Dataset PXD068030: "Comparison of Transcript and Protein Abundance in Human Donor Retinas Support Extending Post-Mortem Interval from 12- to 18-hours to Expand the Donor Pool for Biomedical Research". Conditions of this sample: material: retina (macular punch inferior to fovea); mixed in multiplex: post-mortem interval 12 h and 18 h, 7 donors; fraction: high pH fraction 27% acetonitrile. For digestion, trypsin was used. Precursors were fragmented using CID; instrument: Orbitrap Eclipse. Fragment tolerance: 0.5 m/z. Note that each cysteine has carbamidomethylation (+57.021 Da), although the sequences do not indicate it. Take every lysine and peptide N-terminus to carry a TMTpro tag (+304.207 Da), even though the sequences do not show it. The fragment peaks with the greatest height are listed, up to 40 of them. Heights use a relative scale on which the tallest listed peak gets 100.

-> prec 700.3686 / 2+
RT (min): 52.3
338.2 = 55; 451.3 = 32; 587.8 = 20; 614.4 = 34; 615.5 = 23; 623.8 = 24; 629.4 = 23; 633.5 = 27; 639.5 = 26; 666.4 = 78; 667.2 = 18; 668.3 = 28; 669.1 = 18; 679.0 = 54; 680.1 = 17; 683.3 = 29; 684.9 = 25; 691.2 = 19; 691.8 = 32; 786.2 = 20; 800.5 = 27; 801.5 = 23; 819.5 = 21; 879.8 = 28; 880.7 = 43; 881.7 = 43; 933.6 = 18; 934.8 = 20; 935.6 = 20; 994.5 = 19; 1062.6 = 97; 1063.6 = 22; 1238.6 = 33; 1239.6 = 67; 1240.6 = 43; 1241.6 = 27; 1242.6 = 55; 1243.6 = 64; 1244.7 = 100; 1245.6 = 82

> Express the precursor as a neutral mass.
With 1.00728 as the proton mass, (m/z − 1.00728) × 2 = 1398.723 Da.

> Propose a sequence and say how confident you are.
TNLWNEYR
Match confidence: 99%

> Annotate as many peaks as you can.
y2 338.2; b3 633.5; p-H2O^2+ 691.8; b4 819.5; y6 880.7; b5 933.6; y7 994.5; b6 1062.6; b6 13C 1063.6